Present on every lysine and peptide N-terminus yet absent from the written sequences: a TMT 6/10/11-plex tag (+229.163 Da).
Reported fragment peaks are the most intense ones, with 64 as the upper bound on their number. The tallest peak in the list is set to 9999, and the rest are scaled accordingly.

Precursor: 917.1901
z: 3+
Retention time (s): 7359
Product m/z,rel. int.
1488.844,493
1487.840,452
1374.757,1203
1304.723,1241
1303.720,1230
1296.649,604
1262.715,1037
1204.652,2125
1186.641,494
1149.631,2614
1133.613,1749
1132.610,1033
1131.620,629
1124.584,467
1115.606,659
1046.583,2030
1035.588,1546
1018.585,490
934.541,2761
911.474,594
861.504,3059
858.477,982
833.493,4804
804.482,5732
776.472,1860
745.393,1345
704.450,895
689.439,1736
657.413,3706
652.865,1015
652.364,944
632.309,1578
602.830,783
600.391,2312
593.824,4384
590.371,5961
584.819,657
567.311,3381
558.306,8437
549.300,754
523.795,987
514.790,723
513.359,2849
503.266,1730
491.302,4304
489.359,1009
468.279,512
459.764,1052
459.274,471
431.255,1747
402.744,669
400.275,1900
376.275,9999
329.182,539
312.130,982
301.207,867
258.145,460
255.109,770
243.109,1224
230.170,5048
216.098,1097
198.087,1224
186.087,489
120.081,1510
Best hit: AVLSGFGGQSAVALINTTGSVVDK
Probability correct: 0.99
PTMs: only the fixed ones | Elemental formula: C116[13C]8H207N29[15N]2O38 | Error: +2.1 ppm | Bond coverage: 22 of 23 | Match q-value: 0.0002 | Measured neutral mass: 2748.548 Da | Order not fixed by the main ion series: G8-Q9
Peak assignments: [(120.081, "immonium F"), (186.087, "int GQ"), (198.087, "int QS-H2O"), (216.098, "int QS"), (230.170, "tag ion"), (243.109, "int GGQ"), (258.145, "int LSG"), (301.207, "b1"), (329.182, "int INT"), (376.275, "y1"), (400.275, "b2"), (491.302, "y2"), (513.359, "b3"), (590.371, "y3"), (600.391, "b4"), (657.413, "b5"), (689.439, "y4"), (776.472, "y5"), (804.482, "b6"), (833.493, "y6"), (861.504, "b7"), (934.541, "y7"), (1018.585, "a9"), (1035.588, "y8"), (1046.583, "b9"), (1115.606, "b10-H2O"), (1131.620, "y9-H2O"), (1132.610, "y9-NH3"), (1133.613, "b10"), (1149.631, "y9"), (1186.641, "b11-H2O"), (1204.652, "b11"), (1262.715, "y10"), (1303.720, "b12"), (1304.723, "b12 M+1"), (1374.757, "b13"), (1487.840, "b14"), (1488.844, "b14 M+1")]

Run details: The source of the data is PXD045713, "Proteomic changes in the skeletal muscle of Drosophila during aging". The specimen is from Drosophila melanogaster. Sample details: run type: fraction series; strain: w1118; material: thorax (skeletal muscle), male; mixed conditions: age 1 week and 8 weeks; fraction: 12. Protein cleavage by trypsin. How were the spectra acquired? On Orbitrap Fusion, using HCD.